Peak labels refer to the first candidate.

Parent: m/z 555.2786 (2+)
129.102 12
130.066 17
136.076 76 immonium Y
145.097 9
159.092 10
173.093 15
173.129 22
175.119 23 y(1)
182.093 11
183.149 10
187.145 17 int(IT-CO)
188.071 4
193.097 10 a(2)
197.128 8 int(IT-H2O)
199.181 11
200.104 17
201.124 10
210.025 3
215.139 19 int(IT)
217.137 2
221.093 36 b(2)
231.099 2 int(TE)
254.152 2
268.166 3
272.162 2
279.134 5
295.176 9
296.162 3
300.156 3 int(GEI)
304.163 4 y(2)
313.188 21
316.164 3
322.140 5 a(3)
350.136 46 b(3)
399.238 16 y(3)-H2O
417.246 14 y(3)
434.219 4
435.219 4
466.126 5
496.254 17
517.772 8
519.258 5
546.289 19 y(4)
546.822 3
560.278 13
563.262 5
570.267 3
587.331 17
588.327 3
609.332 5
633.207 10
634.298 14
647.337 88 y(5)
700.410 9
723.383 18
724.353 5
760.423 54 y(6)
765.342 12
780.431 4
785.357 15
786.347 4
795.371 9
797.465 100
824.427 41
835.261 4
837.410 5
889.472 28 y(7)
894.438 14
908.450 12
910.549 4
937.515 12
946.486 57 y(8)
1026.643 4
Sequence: YGEITELER
Confidence: high
Modified residues: none
Theoretical neutral mass: 1108.5401 Da
Mass error: +2.3 ppm
Backbone bonds with an ion: 8 of 8
Order taken from the database: none

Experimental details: Peptides were produced with trypsin as the protease. Mass spectrometer Q Exactive, fragmentation HCD.